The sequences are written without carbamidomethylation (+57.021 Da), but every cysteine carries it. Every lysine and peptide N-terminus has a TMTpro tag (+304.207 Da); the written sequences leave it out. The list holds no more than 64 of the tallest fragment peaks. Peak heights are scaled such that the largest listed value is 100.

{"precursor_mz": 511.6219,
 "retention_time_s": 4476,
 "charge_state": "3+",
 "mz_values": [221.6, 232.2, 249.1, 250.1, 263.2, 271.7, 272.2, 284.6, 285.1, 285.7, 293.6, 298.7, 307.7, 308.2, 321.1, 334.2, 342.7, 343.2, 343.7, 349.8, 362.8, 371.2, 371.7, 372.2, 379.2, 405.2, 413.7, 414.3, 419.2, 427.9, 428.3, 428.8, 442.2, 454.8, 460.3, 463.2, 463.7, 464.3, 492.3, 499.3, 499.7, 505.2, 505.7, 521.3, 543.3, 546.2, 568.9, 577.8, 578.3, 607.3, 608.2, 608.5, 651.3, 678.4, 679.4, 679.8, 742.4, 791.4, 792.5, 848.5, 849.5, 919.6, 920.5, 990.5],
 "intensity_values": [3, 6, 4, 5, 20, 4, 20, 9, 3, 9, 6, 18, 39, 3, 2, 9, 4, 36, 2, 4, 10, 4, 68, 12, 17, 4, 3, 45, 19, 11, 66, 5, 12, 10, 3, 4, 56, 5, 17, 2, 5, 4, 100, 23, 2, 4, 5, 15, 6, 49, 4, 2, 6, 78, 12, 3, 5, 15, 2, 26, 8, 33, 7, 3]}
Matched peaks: y2 +GR 232.2; y3 +F 379.2; y4 +L 492.3; y5 +D 607.3; y6 +A 678.4; y7 +L 791.4; y8 +G 848.5; y9 +A 919.6; y9^2+ 460.3; y10 +A 990.5; b1 +H 442.2; b1^2+ 221.6; b2 +T 543.3; b2^2+ 272.2; b3^2+ +A 307.7; b4^2+ +A 343.2; b5 +G 742.4; b5^2+ 371.7; b6^2+ +L 428.3; b7^2+ +A 463.7; b8^2+ +D 521.3; b9^2+ +L 577.8; b10^2+ +F 651.3; b11^2+ +G 679.8; b6-18^2+ 419.2; b7-18^2+ 454.8; a1 414.3; precursor-18^3+ 505.7; y5 M+1 608.2; y6 M+1 679.4; y7 M+1 792.5; y8 M+1 849.5; y9 M+1 920.5
Leading candidate: HTAAGLADLFGR (prob. 99%)
Precursor mass error: +0.5 ppm
Matched intensity: 81%
Bond coverage: 11 of 11
Source protein: O-methyltransferase (KY5_6672c, A0A291QIR9)
Residues: 308-319
Taxon: Streptomyces formicae
Precursor neutral mass: 1531.844 Da
Order not shown by the fragments: none

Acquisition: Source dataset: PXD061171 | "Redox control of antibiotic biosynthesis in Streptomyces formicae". Derived from Streptomyces formicae. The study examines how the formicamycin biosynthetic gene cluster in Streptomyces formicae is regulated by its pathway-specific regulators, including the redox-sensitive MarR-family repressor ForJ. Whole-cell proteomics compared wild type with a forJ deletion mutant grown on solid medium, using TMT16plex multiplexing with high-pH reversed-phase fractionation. Sample conditions: material: whole-cell biomass; medium: SFM agar; time: 5 days growth. Cleaved with trypsin. Instrument: Orbitrap Eclipse (fragmentation by CID). Fragment masses are of low resolution, good to about 0.5 m/z.